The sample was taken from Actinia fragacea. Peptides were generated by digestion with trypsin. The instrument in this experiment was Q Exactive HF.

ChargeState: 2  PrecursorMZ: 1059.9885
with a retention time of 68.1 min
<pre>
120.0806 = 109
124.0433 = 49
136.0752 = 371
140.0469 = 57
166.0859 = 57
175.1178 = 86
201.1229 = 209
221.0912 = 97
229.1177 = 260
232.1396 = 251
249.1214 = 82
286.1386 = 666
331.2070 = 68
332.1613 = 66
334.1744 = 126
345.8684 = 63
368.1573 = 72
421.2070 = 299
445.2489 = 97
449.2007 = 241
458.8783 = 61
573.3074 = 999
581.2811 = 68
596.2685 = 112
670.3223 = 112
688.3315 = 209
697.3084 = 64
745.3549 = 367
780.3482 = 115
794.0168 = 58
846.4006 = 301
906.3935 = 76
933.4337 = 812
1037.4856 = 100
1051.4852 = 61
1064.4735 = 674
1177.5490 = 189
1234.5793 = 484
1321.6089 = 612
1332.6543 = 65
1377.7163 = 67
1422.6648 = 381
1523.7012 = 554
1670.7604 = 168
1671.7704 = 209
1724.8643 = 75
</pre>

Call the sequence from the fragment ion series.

The precursor has m/z 1059.9885 and charge 2+, which gives a neutral mass of 2117.962 Da.

y series, C-terminal residue first, counted from water plus a proton (19.018):
y1 175.1178: +156.1000 = R
y2 232.1396: +57.0218 = G
y3 331.2070: +99.0674 = V
y4 445.2489: +114.0419 = N
y? 573.3074: +128.0585 = a gap that may be Q, or A + G (this step gives no order)
y? 688.3315: +115.0241 = possibly D
y? 745.3549: +57.0234 = G
y? 846.4006: +101.0457 = T
y? 933.4337: +87.0331 = S
y? 1064.4735: +131.0398 = M
y? 1177.5490: +113.0755 = L/I
y? 1234.5793: +57.0303 = G
y? 1321.6089: +87.0296 = S
y? 1422.6648: +101.0559 = T
y? 1523.7012: +101.0364 = T
y? 1670.7604: +147.0592 = F
Beyond the last y ion, up to the whole peptide (MH+): 448.21 = a gap (residues unknown)

The b series goes from the N-terminus, and its starting value is a proton (1.007):
b2 229.1177: +228.1104 = a gap that may be D + L/I, or E + V, or M + P (this step gives no order)
b3 286.1386: +57.0209 = G
b4 449.2007: +163.0621 = Y
b5 596.2685: +147.0678 = F

So far the sequence reads [gap 228.1104]GYFTTSGLMSTG[gap 115.0241][gap 128.0585]NVGR, with masses in place of the unread parts. Read L as L or I.

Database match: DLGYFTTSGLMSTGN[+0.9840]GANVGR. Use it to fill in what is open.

228.1104 Da is DL, whose residues add up to 228.111.
115.0241 Da is N[+0.9840], whose residues add up to 115.027.
128.0585 Da is GA, whose residues add up to 128.059.
Its calculated mass is 2117.969 Da, and the precursor gives 2117.962.

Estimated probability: 99%
Explained peaks: 120.0806 = Imm-F; 136.0752 = Imm-Y; 175.1178 = y1; 201.1229 = a2; 221.0912 = internal GY; 229.1177 = b2; 232.1396 = y2; 249.1214 = internal FT; 286.1386 = b3; 331.2070 = y3; 332.1613 = internal LMS; 334.1744 = internal LGY; 368.1573 = internal GYF; 421.2070 = a4; 445.2489 = y4; 449.2007 = b4; 573.3074 = y6; 596.2685 = b5; 688.3315 = y7; 745.3549 = y8; 780.3482 = b7-18; 846.4006 = y9; 933.4337 = y10; 1037.4856 = b10-18; 1064.4735 = y11; 1177.5490 = y12; 1234.5793 = y13; 1321.6089 = y14; 1422.6648 = y15; 1523.7012 = y16; 1670.7604 = y17; 1671.7704 = y17 isotope